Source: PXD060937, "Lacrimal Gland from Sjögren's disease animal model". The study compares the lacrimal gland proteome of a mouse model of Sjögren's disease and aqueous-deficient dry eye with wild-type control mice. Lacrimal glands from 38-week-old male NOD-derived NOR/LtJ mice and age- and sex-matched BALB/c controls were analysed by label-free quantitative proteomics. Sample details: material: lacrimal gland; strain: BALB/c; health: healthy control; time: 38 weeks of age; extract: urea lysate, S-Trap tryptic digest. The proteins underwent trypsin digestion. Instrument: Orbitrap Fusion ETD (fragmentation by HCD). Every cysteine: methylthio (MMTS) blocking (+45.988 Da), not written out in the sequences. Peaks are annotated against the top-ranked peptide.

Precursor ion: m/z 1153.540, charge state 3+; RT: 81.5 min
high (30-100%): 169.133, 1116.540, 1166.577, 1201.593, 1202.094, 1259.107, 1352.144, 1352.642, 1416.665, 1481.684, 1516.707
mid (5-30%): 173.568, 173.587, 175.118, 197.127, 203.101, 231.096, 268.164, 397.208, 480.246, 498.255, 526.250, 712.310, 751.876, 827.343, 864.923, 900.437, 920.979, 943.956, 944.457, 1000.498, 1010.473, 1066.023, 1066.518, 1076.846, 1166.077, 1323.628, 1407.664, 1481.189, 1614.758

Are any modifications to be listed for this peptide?
None to report.

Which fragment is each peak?
y1+: 175.118
y7++: 480.246
y12++: 751.876
y14++: 864.923
y15++: 900.437
y16++: 943.956
y17++: 1000.498
y18++: 1066.023
y19++: 1116.540
y20++: 1166.077
y21++: 1201.593
y22++: 1259.107
y23++: 1323.628
y24++: 1352.144
y25++: 1416.665
y26++: 1481.189
y27++: 1516.707
y29++: 1614.758
y29+++: 1076.846
b2+: 231.096
b5+: 498.255
y25-H2O++: 1407.664
a2+: 203.101
internal PV-CO: 169.133
internal PV: 197.127
internal PVA: 268.164
internal EPVA: 397.208
internal PVAEE: 526.250
y16++ isotope: 944.457
y18++ isotope: 1066.518
y20++ isotope: 1166.577
y21++ isotope: 1202.094
y24++ isotope: 1352.642
y26++ isotope: 1481.684

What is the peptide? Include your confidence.
TEPVAEEGEDAVTMLSAPEALTEEEQEELRR, 0.99